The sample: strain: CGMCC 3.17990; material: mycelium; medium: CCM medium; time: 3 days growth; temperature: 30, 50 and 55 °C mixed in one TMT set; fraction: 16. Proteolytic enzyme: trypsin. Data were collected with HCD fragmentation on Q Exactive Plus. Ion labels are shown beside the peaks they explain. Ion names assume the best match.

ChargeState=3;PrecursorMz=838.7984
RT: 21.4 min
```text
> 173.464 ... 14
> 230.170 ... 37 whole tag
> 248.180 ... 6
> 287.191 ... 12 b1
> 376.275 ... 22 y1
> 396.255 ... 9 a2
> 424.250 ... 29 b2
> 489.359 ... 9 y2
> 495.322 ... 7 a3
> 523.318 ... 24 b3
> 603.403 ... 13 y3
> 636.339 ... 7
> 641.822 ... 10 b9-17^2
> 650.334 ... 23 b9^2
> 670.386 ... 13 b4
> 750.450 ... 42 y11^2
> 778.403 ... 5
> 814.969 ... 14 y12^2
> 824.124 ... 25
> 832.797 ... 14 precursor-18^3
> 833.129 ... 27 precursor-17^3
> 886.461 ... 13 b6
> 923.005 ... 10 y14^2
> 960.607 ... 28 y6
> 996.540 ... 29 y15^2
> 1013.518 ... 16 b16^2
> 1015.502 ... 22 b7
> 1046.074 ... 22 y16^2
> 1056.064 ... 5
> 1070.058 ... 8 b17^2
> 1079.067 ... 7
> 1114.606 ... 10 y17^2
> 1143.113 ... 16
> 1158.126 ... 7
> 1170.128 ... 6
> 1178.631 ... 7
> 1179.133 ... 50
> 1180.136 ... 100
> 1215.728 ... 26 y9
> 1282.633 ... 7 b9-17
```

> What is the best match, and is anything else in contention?
- (+229.16)-GHVFSEEQRPGTPLFNIK(+229.16), probability 99%